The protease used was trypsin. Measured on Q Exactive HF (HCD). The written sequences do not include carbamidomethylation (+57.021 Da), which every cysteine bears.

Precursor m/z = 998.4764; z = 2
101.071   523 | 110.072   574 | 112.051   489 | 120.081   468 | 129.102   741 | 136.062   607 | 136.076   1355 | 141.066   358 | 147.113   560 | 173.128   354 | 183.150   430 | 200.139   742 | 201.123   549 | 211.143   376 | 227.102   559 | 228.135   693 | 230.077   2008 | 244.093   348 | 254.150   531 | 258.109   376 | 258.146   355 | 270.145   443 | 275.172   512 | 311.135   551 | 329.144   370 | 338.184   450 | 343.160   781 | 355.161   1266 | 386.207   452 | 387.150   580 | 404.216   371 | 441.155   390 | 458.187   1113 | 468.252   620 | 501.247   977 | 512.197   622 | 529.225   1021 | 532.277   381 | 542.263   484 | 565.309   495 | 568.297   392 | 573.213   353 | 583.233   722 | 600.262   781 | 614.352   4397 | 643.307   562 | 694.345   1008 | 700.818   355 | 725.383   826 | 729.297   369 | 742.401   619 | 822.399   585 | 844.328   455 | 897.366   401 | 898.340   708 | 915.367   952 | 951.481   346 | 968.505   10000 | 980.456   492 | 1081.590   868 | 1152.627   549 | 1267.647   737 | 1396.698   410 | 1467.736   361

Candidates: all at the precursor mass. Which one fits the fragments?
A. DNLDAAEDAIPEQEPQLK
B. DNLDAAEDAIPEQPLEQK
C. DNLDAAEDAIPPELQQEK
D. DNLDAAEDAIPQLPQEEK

DNLDAAEDAIPEQPLEQK, choice B.

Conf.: very strong, 99%
Identified fragments:
147.11,y1
275.17,y2
404.22,y3
614.35,y5
742.40,y6
968.51,y8
1081.59,y9
1152.63,y10
1267.65,y11
1396.70,y12
1467.74,y13
230.08,b2
343.16,b3
458.19,b4
529.23,b5
600.26,b6
729.30,b7
844.33,b8
915.37,b9
129.10,y1-18
258.15,y2-17
386.21,y3-18
725.38,y6-17
951.48,y8-17
568.30,y10-17^2+
441.16,b4-17
512.20,b5-17
583.23,b6-17
897.37,b9-18
898.34,b9-17
183.15,internal IP-28
200.14,internal NL-28
211.14,internal IP
227.10,internal PE
228.14,internal NL
258.11,internal EQ
355.16,internal PEQ
387.15,internal DAAE
694.35,internal PEQPLE
101.07,Imm-Q